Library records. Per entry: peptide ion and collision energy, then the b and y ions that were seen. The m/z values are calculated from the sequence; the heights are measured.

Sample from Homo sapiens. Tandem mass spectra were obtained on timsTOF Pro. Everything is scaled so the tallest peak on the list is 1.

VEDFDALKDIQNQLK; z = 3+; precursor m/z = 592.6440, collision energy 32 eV
260.197	0.837 "y2"
344.145	0.641 "b3"
388.255	0.632 "y3"
502.298	0.513 "y4"
585.846	1.000 "y10^2"
630.357	0.470 "y5"
643.359	0.923 "y11^2"
677.278	0.701 "b6"
716.893	0.897 "y12^2"
743.441	0.735 "y6"
774.407	0.658 "y13^2"
838.928	0.761 "y14^2"
858.468	0.547 "y7"
918.457	0.188 "b8"
986.563	0.487 "y8"
1033.484	0.461 "b9"
1099.647	0.598 "y9"
1170.684	0.479 "y10"
1285.711	0.795 "y11"

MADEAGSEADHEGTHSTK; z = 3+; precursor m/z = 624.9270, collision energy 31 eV
318.112	1.000 "b3"
335.193	0.646 "y3"
447.154	0.369 "b4"
472.251	0.806 "y4"
518.192	0.243 "b5"
573.299	0.524 "y5"
630.321	0.214 "y6"
662.245	0.723 "b7"
678.295	0.665 "y13^2"
713.813	0.830 "y14^2"
759.363	0.296 "y7"
778.335	0.466 "y15^2"
813.310	0.393 "b16^2"
835.848	0.665 "y16^2"
871.367	0.840 "y17^2"
896.422	0.345 "y8"
1011.449	0.102 "y9"
1082.486	0.252 "y10"
1211.529	0.277 "y11"
1355.582	0.219 "y13"

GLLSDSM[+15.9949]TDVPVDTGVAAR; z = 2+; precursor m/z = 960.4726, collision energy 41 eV
371.229	0.913 "b4"
416.262	0.584 "y4"
473.283	0.517 "y5"
486.256	0.450 "b5"
689.358	0.497 "y7"
720.323	0.645 "b7"
885.479	1.000 "y9"
936.398	0.242 "b9"
984.547	0.631 "y10"
1035.466	0.322 "b10"
1099.574	0.315 "y11"
1200.622	0.403 "y12"
1231.588	0.329 "b12"
1346.614	0.383 "b13"
1347.657	0.141 "y13"
1434.689	0.638 "y14"

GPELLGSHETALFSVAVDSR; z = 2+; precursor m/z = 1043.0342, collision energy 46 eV
262.151	0.913 "y2"
284.124	1.000 "b3"
510.292	0.563 "b5"
880.452	0.508 "y8"
920.447	0.738 "b9"
993.536	0.675 "y9"

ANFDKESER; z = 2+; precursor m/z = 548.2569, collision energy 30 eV
391.194	0.785 "y3"
448.183	0.489 "b4"
520.236	1.000 "y4"
648.331	0.229 "y5"
705.320	0.202 "b6"
763.358	0.484 "y6"
910.427	0.399 "y7"
921.395	0.282 "b8"
1024.469	0.511 "y8"

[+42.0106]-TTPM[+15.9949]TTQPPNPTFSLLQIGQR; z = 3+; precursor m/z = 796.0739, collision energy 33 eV
303.178	0.314 "y2"
360.199	0.587 "y3"
414.259	0.909 "y7^2"
473.283	0.521 "y4"
531.309	0.793 "y9^2"
601.342	0.851 "y5"
630.359	0.719 "y11^2"
687.380	0.587 "y12^2"
714.426	0.397 "y6"
784.433	0.512 "y14^2"
827.510	0.397 "y7"
848.462	0.926 "y15^2"
914.542	0.901 "y8"
1061.610	1.000 "y9"
1162.658	0.752 "y10"
1259.711	0.653 "y11"

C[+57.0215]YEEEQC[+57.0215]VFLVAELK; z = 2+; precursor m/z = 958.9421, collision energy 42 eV
260.197	0.051 "y2"
324.101	0.562 "b2"
389.239	0.489 "y3"
453.144	1.000 "b3"
460.277	0.597 "y4"
559.345	0.460 "y5"
582.186	0.591 "b4"
672.429	0.438 "y6"
711.229	0.341 "b5"
819.497	0.977 "y7"
839.288	0.142 "b6"
918.566	0.534 "y8"
999.318	0.051 "b7"
1078.597	0.233 "y9"
1098.387	0.494 "b8"
1206.655	0.386 "y10"
1245.455	0.261 "b9"
1335.698	0.108 "y11"
1593.783	0.131 "y13"

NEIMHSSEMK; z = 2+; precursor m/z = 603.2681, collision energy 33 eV
581.260	0.910 "y5"
712.308	0.775 "b6"
718.319	0.622 "y6"
799.340	0.613 "b7"
849.359	0.793 "y7"
962.443	0.820 "y8"
1091.486	1.000 "y9"

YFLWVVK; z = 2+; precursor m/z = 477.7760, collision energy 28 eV
246.181	0.222 "y2"
311.139	0.215 "b2"
345.250	0.240 "y3"
531.329	0.154 "y4"
610.302	0.116 "b4"
644.413	1.000 "y5"
791.481	0.212 "y6"

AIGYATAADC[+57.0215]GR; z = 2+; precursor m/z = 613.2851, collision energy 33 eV
232.140	0.032 "y2"
242.150	0.059 "b3"
392.171	0.183 "y3"
405.213	0.065 "b4"
476.250	0.100 "b5"
507.198	0.135 "y4"
577.298	0.020 "b6"
578.235	0.398 "y5"
648.335	0.079 "b7"
649.272	0.504 "y6"
719.372	0.037 "b8"
750.320	0.659 "y7"
821.357	1.000 "y8"
834.399	0.012 "b9"
984.420	0.204 "y9"
1041.442	0.548 "y10"
1051.451	0.007 "b11"
1154.526	0.023 "y11"

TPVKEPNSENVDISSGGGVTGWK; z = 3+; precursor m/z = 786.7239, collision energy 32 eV
298.176	0.604 "b3"
333.192	0.713 "y2"
390.214	0.469 "y3"
424.717	0.797 "y9^2"
426.271	0.354 "b4"
468.233	0.432 "y10^2"
491.261	0.177 "y4"
491.746	0.547 "b9^2"
524.775	0.583 "y11^2"
548.767	0.750 "b10^2"
555.314	0.438 "b5"
590.330	0.047 "y5"
598.301	0.458 "b11^2"
647.351	0.432 "y6"
655.815	0.958 "b12^2"
704.373	0.417 "y7"
712.357	0.984 "b13^2"
753.365	0.807 "y15^2"
755.873	0.396 "b14^2"
761.394	0.427 "y8"
766.409	0.286 "b7"
799.389	0.547 "b15^2"
827.900	0.516 "b16^2"
848.426	1.000 "y9"
853.441	0.255 "b8"
856.410	0.672 "b17^2"
884.921	0.667 "b18^2"
902.429	0.448 "y18^2"
935.458	0.651 "y10"
966.950	0.542 "y19^2"
982.484	0.490 "b9"
1030.998	0.203 "y20^2"
1048.542	0.760 "y11"
1080.532	0.708 "y21^2"
1096.527	0.339 "b10"
1163.569	0.578 "y12"
1310.622	0.229 "b12"
1376.680	0.115 "y14"

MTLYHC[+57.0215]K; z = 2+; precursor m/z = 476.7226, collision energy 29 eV
307.143	0.797 "y2"
444.202	1.000 "y3"
607.266	0.659 "y4"
646.302	0.081 "b5"
720.350	0.642 "y5"
821.397	0.634 "y6"

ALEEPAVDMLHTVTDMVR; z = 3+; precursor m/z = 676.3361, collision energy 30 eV
405.228	0.798 "y3"
443.214	1.000 "b4"
601.805	0.824 "y10^2"
708.852	0.857 "y12^2"
792.897	1.000 "y14^2"
821.419	0.840 "y7"
857.419	0.924 "y15^2"
921.940	0.689 "y16^2"
958.477	0.462 "y8"

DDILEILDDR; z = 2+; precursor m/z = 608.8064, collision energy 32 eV
344.145	0.500 "b3"
518.257	1.000 "y4"
631.341	0.646 "y5"
699.356	0.354 "b6"
760.384	0.685 "y6"
873.468	0.354 "y7"